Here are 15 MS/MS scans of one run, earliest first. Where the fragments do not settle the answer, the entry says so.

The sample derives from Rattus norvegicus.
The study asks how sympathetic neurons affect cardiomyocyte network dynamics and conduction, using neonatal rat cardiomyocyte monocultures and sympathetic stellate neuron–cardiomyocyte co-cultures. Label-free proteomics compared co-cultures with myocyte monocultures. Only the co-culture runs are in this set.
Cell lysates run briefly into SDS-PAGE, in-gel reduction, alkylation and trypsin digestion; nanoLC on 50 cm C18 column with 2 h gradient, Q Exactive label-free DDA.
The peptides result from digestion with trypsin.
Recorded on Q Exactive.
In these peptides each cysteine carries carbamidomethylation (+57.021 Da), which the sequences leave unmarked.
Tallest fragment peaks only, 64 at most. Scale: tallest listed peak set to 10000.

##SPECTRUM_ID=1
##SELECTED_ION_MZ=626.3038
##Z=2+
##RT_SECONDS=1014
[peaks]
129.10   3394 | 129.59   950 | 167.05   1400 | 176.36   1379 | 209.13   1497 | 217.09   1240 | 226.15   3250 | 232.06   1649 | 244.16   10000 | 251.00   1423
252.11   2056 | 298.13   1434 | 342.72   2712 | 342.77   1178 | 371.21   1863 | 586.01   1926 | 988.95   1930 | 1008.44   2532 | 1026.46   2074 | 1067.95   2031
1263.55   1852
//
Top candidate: KPYCHAHNPK
Est. probability: 60%
Close rivals: none
Labelled peaks: 129.10 is y1-18; 209.13 is b2-17; 226.15 is b2; 244.16 is y2; 252.11 is int HN; 371.21 is b3-18; 1008.44 is b8; 1026.46 is y8

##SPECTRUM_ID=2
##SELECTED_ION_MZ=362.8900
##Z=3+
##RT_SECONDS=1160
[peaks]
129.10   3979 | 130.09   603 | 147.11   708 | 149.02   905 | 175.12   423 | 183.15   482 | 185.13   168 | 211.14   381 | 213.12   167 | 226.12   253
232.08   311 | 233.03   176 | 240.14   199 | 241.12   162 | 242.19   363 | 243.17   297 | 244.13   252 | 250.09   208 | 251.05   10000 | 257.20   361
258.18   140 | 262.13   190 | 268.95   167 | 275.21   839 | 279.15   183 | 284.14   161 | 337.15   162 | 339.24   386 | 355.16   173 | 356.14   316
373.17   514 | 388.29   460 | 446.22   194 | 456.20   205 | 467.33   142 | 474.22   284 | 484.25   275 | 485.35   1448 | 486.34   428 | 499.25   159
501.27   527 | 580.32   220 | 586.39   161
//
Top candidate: no confident match

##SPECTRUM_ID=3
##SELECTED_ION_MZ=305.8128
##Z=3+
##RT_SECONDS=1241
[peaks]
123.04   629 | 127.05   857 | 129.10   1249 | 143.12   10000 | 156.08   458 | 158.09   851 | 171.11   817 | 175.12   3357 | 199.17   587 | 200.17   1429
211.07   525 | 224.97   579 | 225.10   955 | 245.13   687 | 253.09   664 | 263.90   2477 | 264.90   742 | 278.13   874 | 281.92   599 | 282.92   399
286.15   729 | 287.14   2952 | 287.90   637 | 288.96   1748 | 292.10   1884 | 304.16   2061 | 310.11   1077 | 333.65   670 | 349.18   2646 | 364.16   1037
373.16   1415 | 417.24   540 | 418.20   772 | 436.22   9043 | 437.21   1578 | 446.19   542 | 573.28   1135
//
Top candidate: GLGDHSSSR
Est. probability: 99%
Close rivals: none
Modifications: none
Formula: C35H58N14O15
Bond coverage: 5 of 8
Protein match: Sorbin and SH3 domain-containing protein 2 (Sorbs2, O35413)
Organism: Rattus norvegicus
Labelled peaks: 143.12 is a2; 158.09 is y1-17; 171.11 is b2; 175.12 is y1; 225.10 is int HS; 245.13 is y2-17; 253.09 is int DH; 278.13 is y5-18^2+; 287.14 is y5^2+; 310.11 is int GDH; 349.18 is y3; 364.16 is y7-18^2+; 373.16 is y7^2+; 418.20 is y4-18; 436.22 is y4; 573.28 is y5

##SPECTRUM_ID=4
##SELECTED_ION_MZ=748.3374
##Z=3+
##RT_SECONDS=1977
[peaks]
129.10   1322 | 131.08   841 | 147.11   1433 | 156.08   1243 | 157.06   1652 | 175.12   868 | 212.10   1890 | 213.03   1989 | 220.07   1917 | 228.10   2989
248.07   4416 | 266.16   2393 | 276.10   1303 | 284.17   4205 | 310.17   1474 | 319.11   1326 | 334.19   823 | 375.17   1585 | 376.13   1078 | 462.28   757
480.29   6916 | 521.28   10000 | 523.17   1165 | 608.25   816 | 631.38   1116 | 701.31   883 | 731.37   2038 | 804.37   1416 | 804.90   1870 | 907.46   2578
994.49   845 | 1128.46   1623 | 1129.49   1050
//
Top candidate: SCAGM[Oxidation]IPQHNHSPQSDPVHK
Est. probability: 90%
Close rivals: none
Modifications: oxidation on M5
Formula: C92H143N31O31S2
Bond coverage: 9 of 19
Protein match: Ferric-chelate reductase 1 (Frrs1, A0A8I6A9S0)
Organism: Rattus norvegicus
Labelled peaks: 129.10 is y1-18; 147.11 is y1; 220.07 is a2; 248.07 is b2; 266.16 is y2-18; 276.10 is int AGM[Oxidation]; 284.17 is y2; 319.11 is b3; 334.19 is int PVH; 376.13 is b4; 462.28 is y4-18; 480.29 is y4; 523.17 is b5; 701.31 is int PQHNHS; 907.46 is y8; 994.49 is y9

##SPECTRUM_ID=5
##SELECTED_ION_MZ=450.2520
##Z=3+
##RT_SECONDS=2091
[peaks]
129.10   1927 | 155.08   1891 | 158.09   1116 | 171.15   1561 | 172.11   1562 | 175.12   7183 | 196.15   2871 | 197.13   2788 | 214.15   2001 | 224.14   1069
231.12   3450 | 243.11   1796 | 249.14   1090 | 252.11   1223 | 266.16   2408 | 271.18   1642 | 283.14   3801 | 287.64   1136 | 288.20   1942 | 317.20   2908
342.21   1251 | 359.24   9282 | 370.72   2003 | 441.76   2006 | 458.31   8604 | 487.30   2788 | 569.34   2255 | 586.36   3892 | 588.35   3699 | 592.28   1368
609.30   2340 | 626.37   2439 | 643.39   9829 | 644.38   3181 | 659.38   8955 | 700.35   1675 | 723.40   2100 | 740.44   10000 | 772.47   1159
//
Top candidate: KHNQTPGQVALR
Est. probability: 99%
Close rivals: none
Modifications: none
Formula: C57H97N21O17
Bond coverage: 8 of 11
Labelled peaks: 155.08 is int PG; 158.09 is y1-17; 175.12 is y1; 243.11 is int NQ; 249.14 is b2-17; 252.11 is int HN; 266.16 is b2; 271.18 is y2-17; 283.14 is int PGQ; 288.20 is y2; 342.21 is y3-17; 359.24 is y3; 370.72 is y7^2+; 458.31 is y4; 569.34 is y5-17; 586.36 is y5; 592.28 is b5-17; 609.30 is b5; 626.37 is y6-17; 643.39 is y6; 723.40 is y7-17; 740.44 is y7

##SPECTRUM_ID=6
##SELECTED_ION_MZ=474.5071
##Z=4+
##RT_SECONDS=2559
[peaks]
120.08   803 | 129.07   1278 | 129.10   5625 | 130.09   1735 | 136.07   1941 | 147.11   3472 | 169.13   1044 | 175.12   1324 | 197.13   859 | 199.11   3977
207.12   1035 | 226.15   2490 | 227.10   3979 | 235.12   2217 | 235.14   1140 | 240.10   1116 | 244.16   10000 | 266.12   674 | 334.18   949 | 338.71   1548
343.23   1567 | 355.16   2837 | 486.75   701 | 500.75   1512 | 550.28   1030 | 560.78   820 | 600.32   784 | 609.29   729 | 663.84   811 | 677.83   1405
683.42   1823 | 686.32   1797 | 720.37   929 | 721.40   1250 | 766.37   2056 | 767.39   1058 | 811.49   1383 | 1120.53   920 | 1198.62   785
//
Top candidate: VPEQPQRPASEPHVVPK
Est. probability: 90%
Close rivals: none
Modifications: none
Formula: C84H135N25O25
Bond coverage: 6 of 16
Protein match: Titin (Ttn, A0A8I5ZUN3)
Organism: Rattus norvegicus
Labelled peaks: 129.10 is y1-18; 130.09 is y1-17; 147.11 is y1; 169.13 is a2; 197.13 is b2; 226.15 is y2-18; 244.16 is y2; 338.71 is y6^2+; 343.23 is y3; 355.16 is int PEQ; 600.32 is y11-17^2+; 721.40 is y13^2+

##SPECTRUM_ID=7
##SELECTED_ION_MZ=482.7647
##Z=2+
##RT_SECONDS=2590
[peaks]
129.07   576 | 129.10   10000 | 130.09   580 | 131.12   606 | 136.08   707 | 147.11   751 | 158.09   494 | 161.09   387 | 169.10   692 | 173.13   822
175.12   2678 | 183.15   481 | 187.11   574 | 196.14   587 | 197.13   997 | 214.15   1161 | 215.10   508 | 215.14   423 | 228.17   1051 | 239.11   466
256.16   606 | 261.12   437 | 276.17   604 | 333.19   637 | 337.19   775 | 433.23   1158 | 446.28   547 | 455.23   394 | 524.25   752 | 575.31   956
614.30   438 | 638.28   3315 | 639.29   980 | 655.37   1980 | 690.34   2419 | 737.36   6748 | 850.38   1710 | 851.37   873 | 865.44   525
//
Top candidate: VKVNFSDR
Est. probability: 85%
Close rivals: none
Modifications: none
Formula: C42H69N13O13
Bond coverage: 5 of 7
Protein match: FERM domain containing kindlin 2 (Fermt2, A0A8I6G699)
Organism: Rattus norvegicus
Labelled peaks: 158.09 is y1-17; 175.12 is y1; 228.17 is b2; 433.23 is y7^2+; 524.25 is y4; 638.28 is y5; 737.36 is y6; 865.44 is y7

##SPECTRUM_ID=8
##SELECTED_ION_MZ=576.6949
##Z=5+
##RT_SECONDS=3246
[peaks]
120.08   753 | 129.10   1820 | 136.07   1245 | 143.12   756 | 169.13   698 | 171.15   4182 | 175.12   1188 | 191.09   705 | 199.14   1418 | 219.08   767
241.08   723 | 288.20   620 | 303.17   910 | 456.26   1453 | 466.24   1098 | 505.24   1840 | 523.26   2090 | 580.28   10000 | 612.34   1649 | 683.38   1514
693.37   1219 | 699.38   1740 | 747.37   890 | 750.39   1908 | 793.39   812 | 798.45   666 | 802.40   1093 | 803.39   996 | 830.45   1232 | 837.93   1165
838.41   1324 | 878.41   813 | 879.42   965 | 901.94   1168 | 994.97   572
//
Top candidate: VVPVHSSHSAPIRPSYSAQEGLGGYQR
Est. probability: 90%
Close rivals: none
Modifications: none
Formula: C126H195N39O39
Bond coverage: 9 of 26
Protein match: Tensin 1 (Tns1, A0A8I6A656)
Organism: Rattus norvegicus
Labelled peaks: 136.07 is Imm-Y; 171.15 is a2; 175.12 is y1; 199.14 is b2; 303.17 is y2; 466.24 is y3; 523.26 is y4; 580.28 is y5; 693.37 is y6; 750.39 is y7; 879.42 is y8

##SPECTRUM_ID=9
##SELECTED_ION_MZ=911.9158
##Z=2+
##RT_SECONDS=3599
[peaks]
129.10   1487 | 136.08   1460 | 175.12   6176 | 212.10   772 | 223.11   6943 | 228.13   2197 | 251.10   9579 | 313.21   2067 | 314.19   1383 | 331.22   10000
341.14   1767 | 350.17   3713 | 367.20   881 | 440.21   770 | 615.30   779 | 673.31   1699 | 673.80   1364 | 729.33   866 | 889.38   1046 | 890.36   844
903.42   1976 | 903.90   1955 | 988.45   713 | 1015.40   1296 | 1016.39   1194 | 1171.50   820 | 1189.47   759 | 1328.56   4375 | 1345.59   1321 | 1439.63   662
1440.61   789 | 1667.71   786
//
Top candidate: SYVQPNEVCNWDRR
Est. probability: 90%
Close rivals: none
Modifications: only the fixed ones
Formula: C77H115N25O25S
Bond coverage: 5 of 13
Protein match: Myeloid-associated differentiation marker (Myadm, Q6VBQ5)
Organism: Rattus norvegicus
Labelled peaks: 136.08 is Imm-Y; 175.12 is y1; 212.10 is int PN; 223.11 is a2; 228.13 is int VQ; 251.10 is b2; 313.21 is y2-18; 314.19 is y2-17; 331.22 is y2; 350.17 is b3; 440.21 is int PNEV; 615.30 is y4-17; 673.31 is y10^2+; 889.38 is y6-17; 988.45 is y7-17

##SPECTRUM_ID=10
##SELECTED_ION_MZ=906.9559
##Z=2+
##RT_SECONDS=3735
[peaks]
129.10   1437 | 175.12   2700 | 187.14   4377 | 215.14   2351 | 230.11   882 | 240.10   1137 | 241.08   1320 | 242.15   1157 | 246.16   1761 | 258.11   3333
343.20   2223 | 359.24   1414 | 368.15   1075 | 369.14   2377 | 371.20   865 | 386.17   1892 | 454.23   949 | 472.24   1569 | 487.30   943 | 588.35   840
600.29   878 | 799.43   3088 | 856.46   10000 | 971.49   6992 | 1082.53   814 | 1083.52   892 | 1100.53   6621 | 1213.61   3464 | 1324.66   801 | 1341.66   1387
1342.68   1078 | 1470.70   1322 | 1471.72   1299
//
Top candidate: none found

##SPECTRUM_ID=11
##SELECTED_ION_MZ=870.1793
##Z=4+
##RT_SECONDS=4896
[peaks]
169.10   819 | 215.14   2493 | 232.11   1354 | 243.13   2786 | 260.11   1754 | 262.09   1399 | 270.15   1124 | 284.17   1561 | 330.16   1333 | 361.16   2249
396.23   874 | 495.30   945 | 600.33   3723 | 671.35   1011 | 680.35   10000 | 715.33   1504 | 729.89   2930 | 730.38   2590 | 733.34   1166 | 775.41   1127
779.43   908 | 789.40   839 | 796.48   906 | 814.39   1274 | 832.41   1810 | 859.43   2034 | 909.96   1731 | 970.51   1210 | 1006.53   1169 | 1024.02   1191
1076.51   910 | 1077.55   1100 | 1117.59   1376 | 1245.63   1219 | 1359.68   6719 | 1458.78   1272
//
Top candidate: IETSSSQVAEGQTLDLTCVVPGQAHAQVTWHK
Est. probability: 90%
Close rivals: none
Modifications: only the fixed ones
Formula: C149H237N43O51S
Bond coverage: 12 of 31
Protein match: Heparan sulfate proteoglycan 2 (Hspg2, F1LTJ5)
Organism: Rattus norvegicus
Labelled peaks: 215.14 is a2; 232.11 is int CV-28; 243.13 is b2; 260.11 is int CV; 262.09 is int TC; 284.17 is y2; 361.16 is int TCV; 671.35 is y12-18^2+; 680.35 is y12^2+; 715.33 is b7-18; 729.89 is y13^2+; 733.34 is b7; 779.43 is y14^2+; 814.39 is b8-18; 832.41 is b8; 859.43 is y15^2+; 909.96 is y16^2+; 1006.53 is y8; 1024.02 is y18^2+; 1077.55 is y9; 1245.63 is y11-17; 1359.68 is y12; 1458.78 is y13

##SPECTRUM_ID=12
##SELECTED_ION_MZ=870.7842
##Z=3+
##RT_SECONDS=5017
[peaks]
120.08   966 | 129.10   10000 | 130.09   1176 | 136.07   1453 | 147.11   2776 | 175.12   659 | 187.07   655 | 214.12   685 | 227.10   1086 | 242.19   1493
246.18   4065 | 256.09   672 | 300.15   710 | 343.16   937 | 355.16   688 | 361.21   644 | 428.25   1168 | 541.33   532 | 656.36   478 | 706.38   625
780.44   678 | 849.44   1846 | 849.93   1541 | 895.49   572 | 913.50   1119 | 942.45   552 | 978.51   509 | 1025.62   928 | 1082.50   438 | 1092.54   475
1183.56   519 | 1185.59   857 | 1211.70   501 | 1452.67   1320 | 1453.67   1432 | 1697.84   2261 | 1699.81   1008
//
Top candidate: LKGEIDASVPEMEADLRGPQIDVK
Est. probability: 90%
Close rivals: none
Modifications: none
Formula: C112H188N30O39S
Bond coverage: 11 of 23
Protein match: AHNAK nucleoprotein (Ahnak, A0ABK0LFP9)
Organism: Rattus norvegicus
Labelled peaks: 129.10 is y1-18; 130.09 is y1-17; 147.11 is y1; 187.07 is int GE; 227.10 is int PE; 242.19 is b2; 246.18 is y2; 300.15 is int GEI; 361.21 is y3; 428.25 is b4; 541.33 is b5; 656.36 is b6; 849.44 is y15^2+; 849.93 is b16^2+; 895.49 is b9-18; 913.50 is b9; 1025.62 is y9; 1211.70 is y11; 1453.67 is b14-17; 1697.84 is y15

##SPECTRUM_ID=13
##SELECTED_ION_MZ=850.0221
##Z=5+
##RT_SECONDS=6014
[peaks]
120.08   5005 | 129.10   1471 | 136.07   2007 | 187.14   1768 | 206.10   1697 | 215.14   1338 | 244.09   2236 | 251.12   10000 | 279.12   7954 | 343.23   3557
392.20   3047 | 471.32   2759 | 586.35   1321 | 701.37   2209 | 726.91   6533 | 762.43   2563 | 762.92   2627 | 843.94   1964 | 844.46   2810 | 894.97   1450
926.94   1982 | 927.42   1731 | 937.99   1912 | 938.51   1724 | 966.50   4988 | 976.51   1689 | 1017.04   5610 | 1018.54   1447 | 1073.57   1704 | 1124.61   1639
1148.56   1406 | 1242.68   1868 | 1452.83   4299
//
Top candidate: MFILDKVEGDTCSLNEFTITGSTYAPIGEVQKDDKPVK
Est. probability: 90%
Close rivals: none
Modifications: only the fixed ones
Formula: C187H297N45O63S2
Bond coverage: 16 of 37
Labelled peaks: 120.08 is Imm-F; 129.10 is y1-18; 136.07 is Imm-Y; 187.14 is int TI-28; 215.14 is int TI; 244.09 is int NE; 251.12 is a2; 279.12 is b2; 343.23 is y3; 392.20 is b3; 471.32 is y4; 586.35 is y5; 726.91 is y13^2+; 762.43 is y14^2+; 762.92 is y14^2+ M+1; 843.94 is y15^2+; 926.94 is b16^2+; 937.99 is y17^2+; 966.50 is y18^2+; 976.51 is b8; 1017.04 is y19^2+; 1073.57 is y20^2+; 1148.56 is b10; 1242.68 is y11; 1452.83 is y13

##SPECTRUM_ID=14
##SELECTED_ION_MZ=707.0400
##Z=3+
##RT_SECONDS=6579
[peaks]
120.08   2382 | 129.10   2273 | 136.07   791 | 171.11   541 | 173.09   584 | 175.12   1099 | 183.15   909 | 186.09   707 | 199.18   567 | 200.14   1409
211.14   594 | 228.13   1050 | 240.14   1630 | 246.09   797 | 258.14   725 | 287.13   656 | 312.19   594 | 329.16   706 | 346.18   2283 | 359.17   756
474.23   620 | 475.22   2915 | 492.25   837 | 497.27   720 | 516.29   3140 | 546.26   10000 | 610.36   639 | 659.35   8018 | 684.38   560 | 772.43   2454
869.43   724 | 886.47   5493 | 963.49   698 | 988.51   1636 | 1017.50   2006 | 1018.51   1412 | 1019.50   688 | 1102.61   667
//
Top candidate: no reliable match

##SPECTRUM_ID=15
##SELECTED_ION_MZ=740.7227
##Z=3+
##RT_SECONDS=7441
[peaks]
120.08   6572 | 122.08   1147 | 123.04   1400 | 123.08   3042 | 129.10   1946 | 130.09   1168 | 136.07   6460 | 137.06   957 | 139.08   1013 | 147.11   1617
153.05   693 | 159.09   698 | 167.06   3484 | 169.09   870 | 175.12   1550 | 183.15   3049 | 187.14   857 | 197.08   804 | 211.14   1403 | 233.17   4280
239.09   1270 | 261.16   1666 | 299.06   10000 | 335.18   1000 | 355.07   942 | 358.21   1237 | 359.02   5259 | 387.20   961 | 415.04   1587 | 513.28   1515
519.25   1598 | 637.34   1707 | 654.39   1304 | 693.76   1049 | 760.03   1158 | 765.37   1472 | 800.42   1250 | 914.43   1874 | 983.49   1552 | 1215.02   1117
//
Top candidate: HAFPLAYNLPLFAFVNEEK
Est. probability: 50%
Close rivals: none
Labelled peaks: 120.08 is Imm-F; 129.10 is y1-18; 130.09 is y1-17; 136.07 is Imm-Y; 147.11 is y1; 358.21 is int FPL; 637.34 is b6; 765.37 is y6; 800.42 is b7; 914.43 is b8; 983.49 is y8